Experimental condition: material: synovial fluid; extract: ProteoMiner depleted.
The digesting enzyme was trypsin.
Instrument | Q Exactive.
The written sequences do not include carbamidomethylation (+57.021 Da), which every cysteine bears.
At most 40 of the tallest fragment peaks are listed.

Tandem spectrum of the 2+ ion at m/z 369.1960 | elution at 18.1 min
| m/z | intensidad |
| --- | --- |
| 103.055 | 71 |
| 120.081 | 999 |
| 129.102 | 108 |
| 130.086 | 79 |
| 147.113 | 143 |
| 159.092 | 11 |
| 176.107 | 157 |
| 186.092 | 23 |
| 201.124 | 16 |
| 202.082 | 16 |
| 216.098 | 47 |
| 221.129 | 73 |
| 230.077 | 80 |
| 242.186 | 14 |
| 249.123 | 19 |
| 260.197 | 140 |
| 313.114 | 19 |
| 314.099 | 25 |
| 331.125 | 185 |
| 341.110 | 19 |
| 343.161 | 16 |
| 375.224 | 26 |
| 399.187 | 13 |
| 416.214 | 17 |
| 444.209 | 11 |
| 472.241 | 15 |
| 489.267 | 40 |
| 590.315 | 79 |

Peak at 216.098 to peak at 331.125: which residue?
Here the gap is 115.027, a match for aspartate (D) with its residue mass of 115.027.

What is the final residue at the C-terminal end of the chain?
Lysine, K.

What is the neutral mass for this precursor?
Computed: 736.377 Da. Method: (m/z − 1.00728) × 2.

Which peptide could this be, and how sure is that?
AGSDFIK (95%)

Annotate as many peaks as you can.
147.11 [y1], 260.20 [y2], 216.10 [b3], 331.13 [b4], 129.10 [y1-H2O], 130.09 [y1-NH3], 242.19 [y2-H2O], 313.11 [b4-H2O], 120.08 [imm F]

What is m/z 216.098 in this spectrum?
The annotation at m/z 216.098 is b3, which stands for the first 3 residues (AGS), charge 1+.

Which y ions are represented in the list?
y1 and y2.